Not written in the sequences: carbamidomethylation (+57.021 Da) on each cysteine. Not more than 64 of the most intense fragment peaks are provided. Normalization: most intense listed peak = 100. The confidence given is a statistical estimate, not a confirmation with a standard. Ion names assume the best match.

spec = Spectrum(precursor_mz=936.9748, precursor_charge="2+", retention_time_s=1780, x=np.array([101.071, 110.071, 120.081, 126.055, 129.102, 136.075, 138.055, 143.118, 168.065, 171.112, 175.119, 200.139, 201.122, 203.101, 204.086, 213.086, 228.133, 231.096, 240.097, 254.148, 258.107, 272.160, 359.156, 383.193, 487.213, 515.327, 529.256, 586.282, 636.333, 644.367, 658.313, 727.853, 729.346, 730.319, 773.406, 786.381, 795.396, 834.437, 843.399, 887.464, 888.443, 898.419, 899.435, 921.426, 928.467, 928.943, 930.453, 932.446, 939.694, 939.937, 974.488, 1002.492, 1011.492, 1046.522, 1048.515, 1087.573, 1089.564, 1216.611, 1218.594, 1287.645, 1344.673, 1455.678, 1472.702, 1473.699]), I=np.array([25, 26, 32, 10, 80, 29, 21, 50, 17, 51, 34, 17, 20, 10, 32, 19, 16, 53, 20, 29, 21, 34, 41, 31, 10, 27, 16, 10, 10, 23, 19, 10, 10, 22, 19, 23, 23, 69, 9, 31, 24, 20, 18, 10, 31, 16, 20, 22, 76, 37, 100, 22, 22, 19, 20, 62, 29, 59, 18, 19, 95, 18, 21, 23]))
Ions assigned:
y4: 515.327
y5: 644.367
y6: 773.406
y7: 887.464
y8: 974.488
y9: 1087.573
y10: 1216.611
y11: 1287.645
y12: 1344.673
b2: 171.112
b3: 272.160
b5: 529.256
b6: 586.282
b9: 899.435
y13-H2O++: 727.853
y15-NH3++: 843.399
b3-H2O: 254.148
b4-H2O: 383.193
a2: 143.118
precursor-NH3++: 928.467
GAE-H2O internal: 240.097
GAE internal: 258.107
TEQ internal: 359.156
imm Q: 101.071
Proposed peptides:
1) AVTEQGAELSNEERNLL, confident, 99%
Elemental formula: C77H129N23O31
Share of listed intensity explained: 45%
Bond coverage: 11 of 16
Source protein: 14-3-3 protein theta (YWHAQ, P27348)

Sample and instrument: The material is from Homo sapiens. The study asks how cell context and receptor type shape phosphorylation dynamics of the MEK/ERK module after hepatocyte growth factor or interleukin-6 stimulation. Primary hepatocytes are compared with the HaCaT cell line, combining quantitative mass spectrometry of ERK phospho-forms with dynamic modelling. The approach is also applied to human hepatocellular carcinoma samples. Tandem mass spectra were obtained by HCD.